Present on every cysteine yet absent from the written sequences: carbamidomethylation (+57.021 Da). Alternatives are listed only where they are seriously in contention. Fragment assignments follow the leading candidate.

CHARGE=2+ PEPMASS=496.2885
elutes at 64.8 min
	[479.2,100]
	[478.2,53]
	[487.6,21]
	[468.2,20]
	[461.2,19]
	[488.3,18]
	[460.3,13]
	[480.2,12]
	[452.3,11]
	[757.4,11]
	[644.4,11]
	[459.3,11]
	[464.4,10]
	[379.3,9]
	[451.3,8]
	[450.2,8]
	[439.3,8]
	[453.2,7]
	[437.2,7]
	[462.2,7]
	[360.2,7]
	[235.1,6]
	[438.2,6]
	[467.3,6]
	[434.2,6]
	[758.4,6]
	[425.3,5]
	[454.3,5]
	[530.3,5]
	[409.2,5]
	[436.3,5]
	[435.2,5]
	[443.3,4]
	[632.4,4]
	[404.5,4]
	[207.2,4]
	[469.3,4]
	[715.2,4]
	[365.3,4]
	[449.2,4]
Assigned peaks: 644.4: y5+; 757.4: y6+ +L; 379.3: y6++; 235.1: b2+ +M[Oxidation]S; 461.2: b4+ +LL; 443.3: b4-H2O+; 207.2: a2+; 487.6: p-H2O++; 462.2: b4+ isotope; 758.4: y6+ isotope
Rank 1: M[Oxidation]SLLRSLR - strong, 90%
Error: -2.0 ppm
Share of listed intensity explained: 21%
Cleavages seen: 3 of 7
From protein: Elongation factor Ts, mitochondrial (TSFM, P43897)
Position in protein: 1-8
Organism: Homo sapiens
Precursor neutral mass: 990.562 Da
Order not fixed by the main ion series: M1-S2, R5-R8

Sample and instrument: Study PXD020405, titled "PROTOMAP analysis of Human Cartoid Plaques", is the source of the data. This one is from Homo sapiens. Experimental condition: material: carotid atherosclerotic plaque tissue; clinical group: carotid atherosclerosis; method: SDS-PAGE in-gel tryptic digest, label-free LC-MS/MS; fraction: gel band 16. Protease for the digest: trypsin. Method used for fragmentation: CID. Fragment tolerance: 0.5 m/z.